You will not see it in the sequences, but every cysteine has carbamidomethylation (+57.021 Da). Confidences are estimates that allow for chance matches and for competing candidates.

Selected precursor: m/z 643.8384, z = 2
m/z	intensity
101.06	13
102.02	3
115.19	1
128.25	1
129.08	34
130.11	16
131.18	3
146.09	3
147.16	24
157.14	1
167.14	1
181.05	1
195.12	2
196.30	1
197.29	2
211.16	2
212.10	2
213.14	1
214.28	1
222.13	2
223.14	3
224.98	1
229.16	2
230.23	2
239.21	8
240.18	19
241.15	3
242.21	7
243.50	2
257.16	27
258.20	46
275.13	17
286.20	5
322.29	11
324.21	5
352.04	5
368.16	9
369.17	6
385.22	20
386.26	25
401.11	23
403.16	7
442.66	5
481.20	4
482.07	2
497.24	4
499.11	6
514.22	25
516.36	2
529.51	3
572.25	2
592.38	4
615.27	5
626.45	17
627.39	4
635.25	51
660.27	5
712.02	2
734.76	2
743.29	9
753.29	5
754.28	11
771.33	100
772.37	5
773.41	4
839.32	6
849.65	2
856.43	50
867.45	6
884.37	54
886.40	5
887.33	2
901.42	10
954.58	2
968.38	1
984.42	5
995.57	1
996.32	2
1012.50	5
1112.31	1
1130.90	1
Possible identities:
* REDLEQLQQK (99%)
Monoisotopic mass: 1285.6626 Da | Precursor error: -0.3 ppm | Matched intensity: 72% | Bond coverage: 8 of 9 | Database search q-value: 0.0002 | Residues the ladder does not order: R1-E2
Matched peaks: 129.08 a1; 147.16 y1; 257.16 y2-H2O; 258.20 a2; 275.13 y2; 286.20 b2; 322.29 b5²⁺; 385.22 y3-H2O; 386.26 b6²⁺ or y3-NH3; 401.11 b3; 403.16 y3; 497.24 b4-NH3; 514.22 b4; 516.36 y4; 615.27 a5; 635.25 p-H2O²⁺; 743.29 a6; 753.29 b6-H2O; 754.28 b6-NH3; 771.33 b6; 772.37 b6 M+1; 856.43 a7; 867.45 b7-NH3; 884.37 b7; 886.40 y7; 887.33 y7 M+1; 1012.50 b8

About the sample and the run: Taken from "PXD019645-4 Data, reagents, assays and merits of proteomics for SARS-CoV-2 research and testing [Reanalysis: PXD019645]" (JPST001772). Digestion of the proteins employed trypsin. Data acquired on Orbitrap Fusion Lumos. Fragment masses are of low resolution, good to about 0.5 m/z.